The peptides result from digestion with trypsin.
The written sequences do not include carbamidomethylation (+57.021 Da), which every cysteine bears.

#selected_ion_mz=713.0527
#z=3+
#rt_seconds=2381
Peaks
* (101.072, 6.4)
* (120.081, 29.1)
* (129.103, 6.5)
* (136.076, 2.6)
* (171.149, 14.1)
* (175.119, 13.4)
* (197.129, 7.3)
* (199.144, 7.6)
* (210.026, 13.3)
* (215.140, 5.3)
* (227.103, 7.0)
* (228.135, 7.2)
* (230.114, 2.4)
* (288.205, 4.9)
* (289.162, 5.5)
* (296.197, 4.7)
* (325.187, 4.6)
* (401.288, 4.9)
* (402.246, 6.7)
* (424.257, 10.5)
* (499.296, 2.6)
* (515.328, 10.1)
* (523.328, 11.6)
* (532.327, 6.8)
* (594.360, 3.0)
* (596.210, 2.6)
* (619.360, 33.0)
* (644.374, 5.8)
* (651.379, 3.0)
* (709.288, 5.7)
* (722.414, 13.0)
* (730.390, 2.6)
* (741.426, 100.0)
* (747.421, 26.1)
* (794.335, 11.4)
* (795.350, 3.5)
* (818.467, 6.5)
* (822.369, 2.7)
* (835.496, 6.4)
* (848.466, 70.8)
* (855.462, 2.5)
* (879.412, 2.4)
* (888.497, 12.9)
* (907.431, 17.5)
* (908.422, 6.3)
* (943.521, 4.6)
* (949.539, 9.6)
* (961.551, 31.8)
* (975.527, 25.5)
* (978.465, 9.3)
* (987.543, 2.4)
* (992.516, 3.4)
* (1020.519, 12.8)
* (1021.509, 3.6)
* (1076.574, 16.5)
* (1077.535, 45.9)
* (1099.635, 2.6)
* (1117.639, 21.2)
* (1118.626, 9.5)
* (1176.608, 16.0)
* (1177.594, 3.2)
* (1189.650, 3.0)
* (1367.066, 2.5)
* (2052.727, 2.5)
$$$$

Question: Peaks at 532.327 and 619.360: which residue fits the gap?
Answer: Peak-to-peak difference 87.033; matches serine (S), residue mass 87.032.

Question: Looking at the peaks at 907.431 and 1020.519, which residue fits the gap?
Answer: The residue mass of leucine or isoleucine (L/I) is 113.084, which matches the gap of 113.088.

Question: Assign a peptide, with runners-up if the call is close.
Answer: VVDDNHNLIGVLTQSMLLR
Match probability: 0.99

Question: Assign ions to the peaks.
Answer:
101.072	imm. Q
171.149	a2
175.119	y1
197.129	internal-LT-H2O
199.144	b2
215.140	internal-LT
228.135	internal-NL
230.114	internal-TQ
288.205	y2
401.288	y3
532.327	y4
619.360	y5
730.390	y6-NH3
747.421	y6
794.335	b7
848.466	y7
907.431	b8
961.551	y8
992.516	a9
1020.519	b9
1077.535	b10
1099.635	y10-H2O
1117.639	y10
1176.608	b11

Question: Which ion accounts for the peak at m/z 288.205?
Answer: What appears at m/z 288.205 is y2, namely the last 2 residues (LR), charge 1+.

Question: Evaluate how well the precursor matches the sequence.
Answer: Compared with the calculated m/z (713.0527), the error amounts to +0.1 ppm.

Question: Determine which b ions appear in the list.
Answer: b2, b7, b8, b9, b10 and b11.

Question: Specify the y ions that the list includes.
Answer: y1, y2, y3, y4, y5, y6, y7, y8 and y10.